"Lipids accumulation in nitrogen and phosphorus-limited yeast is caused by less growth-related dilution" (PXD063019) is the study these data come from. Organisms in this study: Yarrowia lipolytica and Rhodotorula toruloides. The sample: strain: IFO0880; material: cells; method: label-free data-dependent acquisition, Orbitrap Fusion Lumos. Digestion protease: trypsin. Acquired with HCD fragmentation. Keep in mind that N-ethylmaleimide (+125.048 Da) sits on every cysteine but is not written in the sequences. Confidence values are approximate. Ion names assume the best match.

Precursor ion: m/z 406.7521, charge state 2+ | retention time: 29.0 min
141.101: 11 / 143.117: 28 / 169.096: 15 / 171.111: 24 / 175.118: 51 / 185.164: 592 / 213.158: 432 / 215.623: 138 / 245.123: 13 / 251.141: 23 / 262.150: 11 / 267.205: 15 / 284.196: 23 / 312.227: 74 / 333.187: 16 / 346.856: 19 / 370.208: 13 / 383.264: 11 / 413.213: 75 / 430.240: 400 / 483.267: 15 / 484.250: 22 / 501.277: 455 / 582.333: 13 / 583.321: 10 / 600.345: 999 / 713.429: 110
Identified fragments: internal-AP-CO = 141.101, internal-VA-CO = 143.117, internal-AP = 169.096, internal-VA = 171.111, y1 = 175.118, a2 = 185.164, b2 = 213.158, y4 2+ = 215.623, y2-NH3 = 245.123, y5 2+ = 251.141, y2 = 262.150, internal-LVA = 284.196, b3 = 312.227, y3 = 333.187, b4 = 383.264, y4-NH3 = 413.213, y4 = 430.240, y5-H2O = 483.267, y5-NH3 = 484.250, y5 = 501.277, y6-H2O = 582.333, y6-NH3 = 583.321, y6 = 600.345, y7 = 713.429
Likeliest peptide: VLVAPASR (0.99)
Modifications: none
Elemental formula: C36H65N11O10
Precursor error: -2.4 ppm
Intensity explained: 99%
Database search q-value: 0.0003
Observed mass: 811.490 Da